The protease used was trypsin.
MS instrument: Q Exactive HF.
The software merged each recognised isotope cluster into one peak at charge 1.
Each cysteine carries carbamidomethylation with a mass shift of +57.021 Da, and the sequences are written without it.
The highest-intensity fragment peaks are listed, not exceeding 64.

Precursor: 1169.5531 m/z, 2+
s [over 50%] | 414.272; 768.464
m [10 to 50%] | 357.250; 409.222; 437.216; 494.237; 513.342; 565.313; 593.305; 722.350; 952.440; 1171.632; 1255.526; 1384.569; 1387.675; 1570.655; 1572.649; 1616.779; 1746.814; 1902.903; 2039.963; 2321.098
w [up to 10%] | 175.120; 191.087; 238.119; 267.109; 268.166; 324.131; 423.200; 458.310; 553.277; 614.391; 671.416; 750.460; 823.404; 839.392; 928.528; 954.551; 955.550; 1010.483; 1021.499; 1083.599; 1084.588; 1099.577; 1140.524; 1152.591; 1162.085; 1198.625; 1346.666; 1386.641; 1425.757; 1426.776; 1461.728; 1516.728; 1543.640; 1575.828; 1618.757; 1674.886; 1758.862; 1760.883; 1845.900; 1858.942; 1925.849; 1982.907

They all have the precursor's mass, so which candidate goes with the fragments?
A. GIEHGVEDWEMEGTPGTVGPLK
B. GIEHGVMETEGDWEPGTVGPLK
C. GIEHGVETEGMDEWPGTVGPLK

Which one? C, GIEHGVETEGMDEWPGTVGPLK. Matched b and y ions: 12 for A, 13 for B and 19 for C.

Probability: 0.99
Fragment assignments: 267.11 [internal-EH]; 268.17 [internal-GPL]; 324.13 [internal-EHG]; 357.25 [y3]; 409.22 [a4]; 414.27 [y4]; 423.20 [internal-EHGV]; 437.22 [b4]; 494.24 [b5]; 513.34 [y5]; 565.31 [a6]; 593.31 [b6]; 614.39 [y6]; 671.42 [y7]; 722.35 [b7]; 750.46 [y8-H2O]; 768.46 [y8]; 823.40 [b8]; 952.44 [b9]; 954.55 [y9]; 955.55 [y9 isotope]; 1083.60 [y10]; 1198.63 [y11]; 1255.53 [b12]; 1384.57 [b13]; 1570.66 [b14]; 1616.78 [y15]